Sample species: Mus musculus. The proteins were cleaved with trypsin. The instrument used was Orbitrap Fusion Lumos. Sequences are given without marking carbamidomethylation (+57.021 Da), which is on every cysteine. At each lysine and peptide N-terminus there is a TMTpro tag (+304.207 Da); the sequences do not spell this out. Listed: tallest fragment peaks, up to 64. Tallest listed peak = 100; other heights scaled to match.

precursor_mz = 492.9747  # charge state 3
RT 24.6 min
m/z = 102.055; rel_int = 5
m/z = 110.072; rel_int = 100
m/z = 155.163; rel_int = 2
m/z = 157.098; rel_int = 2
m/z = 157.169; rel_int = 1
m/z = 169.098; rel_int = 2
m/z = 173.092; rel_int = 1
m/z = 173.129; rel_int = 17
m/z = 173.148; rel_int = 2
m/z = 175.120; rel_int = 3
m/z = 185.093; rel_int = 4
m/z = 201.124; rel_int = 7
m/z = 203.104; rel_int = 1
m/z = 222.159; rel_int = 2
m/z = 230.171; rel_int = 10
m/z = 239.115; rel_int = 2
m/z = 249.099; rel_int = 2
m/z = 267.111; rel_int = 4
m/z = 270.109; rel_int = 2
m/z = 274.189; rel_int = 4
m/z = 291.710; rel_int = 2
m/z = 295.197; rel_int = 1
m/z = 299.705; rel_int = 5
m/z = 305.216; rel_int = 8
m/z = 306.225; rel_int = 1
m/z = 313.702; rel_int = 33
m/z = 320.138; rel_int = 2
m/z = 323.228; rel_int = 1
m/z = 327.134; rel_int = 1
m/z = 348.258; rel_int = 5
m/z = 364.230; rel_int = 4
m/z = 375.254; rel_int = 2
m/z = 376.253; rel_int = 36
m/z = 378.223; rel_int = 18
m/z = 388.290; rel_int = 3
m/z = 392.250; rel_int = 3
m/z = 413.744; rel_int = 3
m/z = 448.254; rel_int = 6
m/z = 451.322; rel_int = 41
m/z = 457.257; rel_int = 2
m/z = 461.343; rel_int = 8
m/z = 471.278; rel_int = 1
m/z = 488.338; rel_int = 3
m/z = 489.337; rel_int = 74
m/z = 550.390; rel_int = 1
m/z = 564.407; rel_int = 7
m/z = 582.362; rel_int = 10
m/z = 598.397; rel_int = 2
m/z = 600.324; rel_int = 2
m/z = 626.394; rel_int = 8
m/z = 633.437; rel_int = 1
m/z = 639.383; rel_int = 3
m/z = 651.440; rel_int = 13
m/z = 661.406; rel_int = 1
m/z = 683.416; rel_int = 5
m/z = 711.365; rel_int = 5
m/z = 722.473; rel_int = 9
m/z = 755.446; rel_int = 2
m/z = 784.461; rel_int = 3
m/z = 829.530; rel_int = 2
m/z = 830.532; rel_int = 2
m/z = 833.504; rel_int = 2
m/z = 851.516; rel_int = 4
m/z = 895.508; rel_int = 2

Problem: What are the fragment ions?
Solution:
y1 451.322
y2 564.407
y3 651.440
y4 722.473
y5 851.516
b1 376.253
b2 489.337
b3 626.394
b3^2+ 313.702
b4 755.446
b4^2+ 378.223
b5^2+ 413.744
b6^2+ 457.257
y2-17^2+ 274.189
y3-18 633.437
y5-18 833.504
b6-18 895.508
b6-18^2+ 448.254
a1 348.258
a2 461.343
a3 598.397
int SI-28 173.129
int SI 201.124
int HE-28 239.115
int HE-18 249.099
int HE 267.111
imm. E 102.055
imm. H 110.072
whole tag 305.216

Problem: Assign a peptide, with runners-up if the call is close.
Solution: AIHEASIK
Posterior probability: 0.99